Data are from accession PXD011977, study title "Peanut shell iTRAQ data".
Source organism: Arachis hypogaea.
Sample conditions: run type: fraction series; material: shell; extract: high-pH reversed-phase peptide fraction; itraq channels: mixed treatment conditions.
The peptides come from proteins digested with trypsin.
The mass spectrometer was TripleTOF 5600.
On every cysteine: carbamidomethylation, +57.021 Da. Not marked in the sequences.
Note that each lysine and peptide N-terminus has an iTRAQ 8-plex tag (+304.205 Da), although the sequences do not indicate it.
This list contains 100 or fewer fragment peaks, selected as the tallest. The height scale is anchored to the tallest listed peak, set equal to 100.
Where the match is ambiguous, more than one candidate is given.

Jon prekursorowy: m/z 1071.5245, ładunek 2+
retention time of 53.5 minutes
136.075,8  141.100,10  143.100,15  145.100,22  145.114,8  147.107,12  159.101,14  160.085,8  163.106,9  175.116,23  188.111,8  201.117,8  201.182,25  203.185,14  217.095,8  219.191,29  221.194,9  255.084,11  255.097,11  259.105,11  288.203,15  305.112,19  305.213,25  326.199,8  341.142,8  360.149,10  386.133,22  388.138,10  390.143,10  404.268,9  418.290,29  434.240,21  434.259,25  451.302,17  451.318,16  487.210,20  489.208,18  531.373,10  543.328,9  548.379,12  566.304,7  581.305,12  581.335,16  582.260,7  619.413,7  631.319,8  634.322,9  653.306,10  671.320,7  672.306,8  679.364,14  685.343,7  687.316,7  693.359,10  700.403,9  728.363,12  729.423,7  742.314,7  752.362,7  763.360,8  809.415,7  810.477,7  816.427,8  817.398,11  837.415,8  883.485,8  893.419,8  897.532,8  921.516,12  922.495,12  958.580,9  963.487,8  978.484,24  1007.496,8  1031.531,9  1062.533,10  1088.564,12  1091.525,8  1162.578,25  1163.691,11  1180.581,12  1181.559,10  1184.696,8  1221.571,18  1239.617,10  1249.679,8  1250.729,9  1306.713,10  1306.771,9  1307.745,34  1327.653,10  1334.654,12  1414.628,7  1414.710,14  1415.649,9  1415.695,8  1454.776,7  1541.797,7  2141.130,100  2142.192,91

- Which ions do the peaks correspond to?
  {"y1": 175.116, "y2": 288.203, "y5": 679.364, "y7": 921.516, "y10": 1180.581, "y11": 1327.653, "y12": 1414.710, "b1": 434.259, "b2": 581.335, "b8": 1221.571, "b9": 1334.654, "y10-H2O": 1162.578, "b6-H2O": 1031.531, "a3": 700.403, "precursor-H2O^2": 1062.533, "Y immonium": 136.075, "intact tag": 305.213}

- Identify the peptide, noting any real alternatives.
  EFFSFSGDIEYVELR
ID confidence: very high, 99%